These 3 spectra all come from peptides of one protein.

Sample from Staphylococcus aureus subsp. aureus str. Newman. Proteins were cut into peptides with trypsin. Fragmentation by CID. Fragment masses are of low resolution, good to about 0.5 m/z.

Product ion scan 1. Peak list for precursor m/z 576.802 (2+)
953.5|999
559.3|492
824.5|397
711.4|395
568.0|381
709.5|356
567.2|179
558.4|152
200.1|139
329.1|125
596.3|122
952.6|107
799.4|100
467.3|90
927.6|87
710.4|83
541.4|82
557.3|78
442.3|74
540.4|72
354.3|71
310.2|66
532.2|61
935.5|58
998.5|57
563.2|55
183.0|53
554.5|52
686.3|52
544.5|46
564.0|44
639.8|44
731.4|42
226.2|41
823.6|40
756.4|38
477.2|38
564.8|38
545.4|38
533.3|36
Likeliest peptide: AQELDELQAK[Label:13C(6)15N(2)]
Posterior probability: 99%
Other possibilities: nothing close
Assigned peaks: 183.0 [b2-NH3], 200.1 [b2], 226.2 [y2], 329.1 [b3], 354.3 [y3], 442.3 [b4], 467.3 [y4], 477.2 [y8++], 532.2 [y9-H2O++], 541.4 [y9++], 557.3 [b5], 568.0 [prec-H2O++], 596.3 [y5], 686.3 [b6], 711.4 [y6], 799.4 [b7], 824.5 [y7], 927.6 [b8], 935.5 [y8-H2O], 953.5 [y8], 998.5 [b9]

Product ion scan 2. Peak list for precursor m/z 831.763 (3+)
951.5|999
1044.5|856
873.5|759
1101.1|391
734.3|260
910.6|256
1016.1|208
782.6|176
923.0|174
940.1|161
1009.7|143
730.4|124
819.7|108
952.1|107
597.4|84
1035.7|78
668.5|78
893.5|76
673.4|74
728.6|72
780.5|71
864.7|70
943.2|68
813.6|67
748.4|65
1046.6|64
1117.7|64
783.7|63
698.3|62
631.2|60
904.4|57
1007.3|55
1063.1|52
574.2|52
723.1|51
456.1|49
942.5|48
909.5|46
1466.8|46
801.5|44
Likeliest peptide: EYLGEGVADDVK[Label:13C(6)15N(2)]EAVQNAVETLK[Label:13C(6)15N(2)]
Posterior probability: 99%
Other possibilities: nothing close
Assigned peaks: 456.1 [y8++], 597.4 [y5], 668.5 [y6], 673.4 [y12++], 723.1 [y13++], 730.4 [b7-H2O], 748.4 [b7], 780.5 [y14++], 782.6 [y7], 783.7 [y7 iso1], 801.5 [b8-H2O], 864.7 [y16-H2O++], 873.5 [y16++], 893.5 [y8-NH3], 910.6 [y8], 923.0 [y17++], 940.1 [b18-H2O++], 951.5 [y18++], 1007.3 [y19-H2O++], 1009.7 [y9], 1016.1 [y19++], 1035.7 [y20-H2O++], 1044.5 [y20++], 1063.1 [b20++], 1101.1 [y21++], 1466.8 [b14-H2O]

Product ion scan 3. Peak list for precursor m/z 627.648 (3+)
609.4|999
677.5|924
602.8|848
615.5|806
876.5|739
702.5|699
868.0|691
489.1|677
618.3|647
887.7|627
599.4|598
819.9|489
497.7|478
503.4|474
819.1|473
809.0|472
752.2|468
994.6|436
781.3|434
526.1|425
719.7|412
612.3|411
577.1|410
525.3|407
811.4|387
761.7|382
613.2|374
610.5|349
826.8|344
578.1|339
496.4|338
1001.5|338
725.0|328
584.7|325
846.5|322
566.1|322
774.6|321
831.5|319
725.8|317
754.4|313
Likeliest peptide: MLEGFVPIYESTVMEK[Label:13C(6)15N(2)]
Posterior probability: 99%
Other possibilities: nothing close
Assigned peaks: 526.1 [b9++], 615.5 [y5], 677.5 [b6], 702.5 [y6], 754.4 [y13++], 819.1 [y14++], 831.5 [y7], 887.7 [b8], 994.6 [y8]

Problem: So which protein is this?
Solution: Glutamyl-tRNA(Gln) amidotransferase subunit A (gatA, A6QIC8).

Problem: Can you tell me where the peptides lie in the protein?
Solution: AQELDELQAK (55-64), MLEGFVPIYESTVMEK (95-110), EYLGEGVADDVKEAVQNAVETLK (266-288).

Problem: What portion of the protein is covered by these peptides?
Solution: The sequence coverage is 49 of 485 residues, equal to 10%.